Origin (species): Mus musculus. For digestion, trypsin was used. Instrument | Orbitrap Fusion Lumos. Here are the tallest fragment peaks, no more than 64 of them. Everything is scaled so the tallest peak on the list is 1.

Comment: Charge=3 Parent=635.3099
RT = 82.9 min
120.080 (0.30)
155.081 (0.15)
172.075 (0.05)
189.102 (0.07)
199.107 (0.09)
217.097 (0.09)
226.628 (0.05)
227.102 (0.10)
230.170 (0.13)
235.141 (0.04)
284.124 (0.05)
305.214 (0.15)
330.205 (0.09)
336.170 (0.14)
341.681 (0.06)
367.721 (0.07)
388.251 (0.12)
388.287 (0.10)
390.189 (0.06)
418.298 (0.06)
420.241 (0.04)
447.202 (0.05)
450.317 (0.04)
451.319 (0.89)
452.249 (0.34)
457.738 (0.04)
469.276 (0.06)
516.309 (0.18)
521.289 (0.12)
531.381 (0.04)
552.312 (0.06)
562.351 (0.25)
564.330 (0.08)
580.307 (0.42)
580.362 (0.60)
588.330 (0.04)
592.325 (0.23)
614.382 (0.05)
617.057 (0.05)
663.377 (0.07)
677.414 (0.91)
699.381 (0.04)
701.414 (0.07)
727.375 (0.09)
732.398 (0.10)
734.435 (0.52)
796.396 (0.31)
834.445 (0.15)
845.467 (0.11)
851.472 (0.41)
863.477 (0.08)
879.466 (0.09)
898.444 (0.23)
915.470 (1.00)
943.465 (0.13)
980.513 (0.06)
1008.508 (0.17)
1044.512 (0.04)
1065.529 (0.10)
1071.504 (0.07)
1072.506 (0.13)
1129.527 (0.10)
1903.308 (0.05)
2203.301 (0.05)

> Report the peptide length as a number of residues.
It contains 10 residues.

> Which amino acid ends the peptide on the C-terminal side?
K = lysine.

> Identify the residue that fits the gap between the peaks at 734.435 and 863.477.
Delta = 129.042; match: glutamate (E) (residue mass 129.043).

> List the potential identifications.
[+304.2071]-M[+15.9949]QFS[+79.9663]FEGPEK[+304.2071]
Conf.: 99%
Also possible: none

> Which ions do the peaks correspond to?
y3 at 677.414; y1 at 451.319; y2 at 580.362; y4 at 734.435; b2 at 580.307; b1 at 452.249; b4-98 at 796.396; imm F at 120.080; y2-18 at 562.351; b2-64 at 516.309; whole tag at 305.214; internal GP at 155.081; b6-98 at 1072.506; b5-98 at 943.465; y5-18 at 845.467; b7-98 at 1129.527; internal PE at 227.102; b3 at 727.375; y3-18^2 at 330.205; internal PE-28 at 199.107; y5 at 863.477; b3-64 at 663.377; y4^2 at 367.721; a2 at 552.312; internal EGP at 284.124; a3 at 699.381

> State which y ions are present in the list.
y1, y2, y3, y4 and y5.

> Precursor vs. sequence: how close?
Error -0.3 ppm vs. calculated m/z 635.3101.